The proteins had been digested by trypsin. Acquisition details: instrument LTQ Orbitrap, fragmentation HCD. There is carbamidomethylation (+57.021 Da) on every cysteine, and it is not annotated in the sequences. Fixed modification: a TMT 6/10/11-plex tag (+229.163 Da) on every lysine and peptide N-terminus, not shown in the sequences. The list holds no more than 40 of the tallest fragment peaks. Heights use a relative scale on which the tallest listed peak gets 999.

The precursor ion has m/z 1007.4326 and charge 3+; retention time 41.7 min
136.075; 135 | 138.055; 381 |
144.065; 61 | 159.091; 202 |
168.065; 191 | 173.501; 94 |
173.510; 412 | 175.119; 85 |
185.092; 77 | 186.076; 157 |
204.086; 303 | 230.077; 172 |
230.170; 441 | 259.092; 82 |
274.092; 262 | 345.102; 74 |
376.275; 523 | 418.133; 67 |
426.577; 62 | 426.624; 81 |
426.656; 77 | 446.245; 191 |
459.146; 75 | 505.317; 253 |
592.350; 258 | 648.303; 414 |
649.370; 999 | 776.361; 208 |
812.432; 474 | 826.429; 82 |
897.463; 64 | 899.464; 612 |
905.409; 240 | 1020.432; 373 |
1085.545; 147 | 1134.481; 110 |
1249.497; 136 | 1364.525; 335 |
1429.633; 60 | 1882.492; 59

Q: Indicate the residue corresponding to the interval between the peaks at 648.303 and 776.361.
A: They sit 128.058 apart, and that matches glutamine (Q) (residue mass 128.059).

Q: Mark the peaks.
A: [(376.275, "y1 +K"), (505.317, "y2 +E"), (592.350, "y3 +S"), (649.370, "y4 +G"), (812.432, "y5 +Y"), (899.464, "y6 +S"), (1085.545, "y7 +W"), (1429.633, "y10 +DND"), (446.245, "b2 +SE"), (648.303, "b4 +SD"), (776.361, "b5 +Q"), (905.409, "b6 +E"), (1020.432, "b7 +D"), (1134.481, "b8 +N"), (1249.497, "b9 +D"), (1364.525, "b10 +D"), (230.077, "DN internal"), (345.102, "DND internal"), (459.146, "NDND internal"), (136.075, "imm. Y"), (159.091, "imm. W"), (230.170, "whole tag")]

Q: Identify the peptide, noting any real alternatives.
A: SESDQEDNDDINDNDWSYGSEK
Confidence: confident
Competing matches: none

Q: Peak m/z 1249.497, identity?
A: Peak m/z 1249.497 -> b9: the first 9 residues (SESDQEDND), charge 1+.

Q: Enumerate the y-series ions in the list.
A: y1, y2, y3, y4, y5, y6, y7 and y10.

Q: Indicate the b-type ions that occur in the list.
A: b2, b4, b5, b6, b7, b8, b9 and b10.

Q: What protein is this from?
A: Ataxin-7-like protein 3 (ATXN7L3, Q14CW9), residues 129 to 150.